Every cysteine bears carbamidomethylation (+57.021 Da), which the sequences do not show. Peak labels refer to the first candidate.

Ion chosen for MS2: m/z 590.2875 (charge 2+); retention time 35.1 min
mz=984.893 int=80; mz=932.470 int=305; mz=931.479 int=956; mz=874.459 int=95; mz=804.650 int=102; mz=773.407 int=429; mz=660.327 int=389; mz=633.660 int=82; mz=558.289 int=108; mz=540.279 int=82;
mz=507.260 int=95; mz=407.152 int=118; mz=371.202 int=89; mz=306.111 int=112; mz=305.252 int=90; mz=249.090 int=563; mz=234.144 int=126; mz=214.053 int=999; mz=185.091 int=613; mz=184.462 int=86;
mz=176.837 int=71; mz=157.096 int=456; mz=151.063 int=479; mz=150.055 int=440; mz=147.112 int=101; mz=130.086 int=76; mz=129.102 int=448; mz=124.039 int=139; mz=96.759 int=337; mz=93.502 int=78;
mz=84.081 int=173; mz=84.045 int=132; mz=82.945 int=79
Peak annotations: 84.081 = Imm-K-NH3; 129.102 = y1-H2O; 130.086 = y1-NH3; 147.112 = y1; 185.091 = b2-CH4SO; 234.144 = y2; 249.090 = b2; 306.111 = b3; 371.202 = y3; 558.289 = p-CH4SO 2+; 660.327 = y6; 773.407 = y7; 874.459 = y8; 931.479 = y9
First choice: TM[Oxidation]GTLSTTHSK
Match confidence: confident, 99%
Mods: oxidation on M2; Calculated mass: 1178.5601 Da; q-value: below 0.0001; Observed mass: 1178.560 Da; Order not shown by the fragments: T1-M2, S6-T8

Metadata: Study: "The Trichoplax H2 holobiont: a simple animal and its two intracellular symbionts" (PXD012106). Sample species: Trichoplax sp. H2. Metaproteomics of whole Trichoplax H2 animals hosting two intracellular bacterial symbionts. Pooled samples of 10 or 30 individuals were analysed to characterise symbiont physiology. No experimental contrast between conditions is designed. Enzyme used for proteolysis: trypsin. Precursors were fragmented using HCD; instrument: Q Exactive.